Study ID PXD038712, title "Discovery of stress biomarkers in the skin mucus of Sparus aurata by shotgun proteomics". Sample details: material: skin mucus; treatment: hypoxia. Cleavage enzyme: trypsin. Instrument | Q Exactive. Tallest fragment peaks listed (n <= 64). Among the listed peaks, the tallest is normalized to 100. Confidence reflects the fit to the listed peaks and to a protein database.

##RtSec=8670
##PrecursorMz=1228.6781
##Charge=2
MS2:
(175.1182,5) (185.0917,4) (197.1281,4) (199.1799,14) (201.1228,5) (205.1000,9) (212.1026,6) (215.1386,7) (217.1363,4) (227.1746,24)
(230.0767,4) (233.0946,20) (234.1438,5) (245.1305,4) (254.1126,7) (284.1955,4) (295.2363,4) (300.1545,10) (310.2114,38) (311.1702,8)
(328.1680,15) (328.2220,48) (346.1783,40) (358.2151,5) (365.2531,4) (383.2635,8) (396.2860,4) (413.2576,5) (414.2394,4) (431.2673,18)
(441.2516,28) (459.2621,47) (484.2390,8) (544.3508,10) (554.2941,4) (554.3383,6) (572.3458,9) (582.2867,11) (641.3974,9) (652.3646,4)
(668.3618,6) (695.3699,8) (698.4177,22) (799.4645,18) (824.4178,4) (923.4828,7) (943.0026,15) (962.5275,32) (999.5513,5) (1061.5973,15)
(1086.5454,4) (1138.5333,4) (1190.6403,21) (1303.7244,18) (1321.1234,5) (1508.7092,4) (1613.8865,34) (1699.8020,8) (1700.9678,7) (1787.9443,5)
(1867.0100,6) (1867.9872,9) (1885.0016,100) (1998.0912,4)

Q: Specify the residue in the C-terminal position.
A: Lysine (K).

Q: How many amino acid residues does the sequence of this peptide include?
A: 23 residues.

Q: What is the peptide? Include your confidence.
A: IITMLPSSPNVIEVYTGPNGILK, confident, 99%

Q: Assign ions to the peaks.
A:
ion	m/z
internal-PS	185.0917
internal-IT-H2O	197.1281
a2	199.1799
internal-TM-CO	205.1000
internal-PN	212.1026
internal-IT	215.1386
internal-ML-CO	217.1363
b2	227.1746
internal-TM	233.0946
internal-ML	245.1305
internal-GIL	284.1955
b3-H2O	310.2114
internal-PNV	311.1702
internal-ITM-H2O	328.1680
b3	328.2220
internal-ITM	346.1783
a4	431.2673
b4-H2O	441.2516
b4	459.2621
a5	544.3508
b5-H2O	554.3383
b5	572.3458
internal-PSSPNV	582.2867
y6	641.3974
y12 2+	652.3646
y7	698.4177
y8	799.4645
y18 2+	943.0026
y9	962.5275
y19 2+	999.5513
y10	1061.5973
y11	1190.6403
y12	1303.7244
y15	1613.8865
y17	1787.9443
y18-NH3	1867.9872
y18	1885.0016
y19	1998.0912

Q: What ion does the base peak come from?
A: m/z 1885.0016 is y18: the last 18 residues (PSSPNVIEVYTGPNGILK), charge 1+.

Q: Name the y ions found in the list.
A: y6, y7, y8, y9, y10, y11, y12, y15, y17, y18 and y19.

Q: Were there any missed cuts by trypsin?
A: Missed sites: 0.

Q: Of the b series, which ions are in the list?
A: b2, b3, b4 and b5.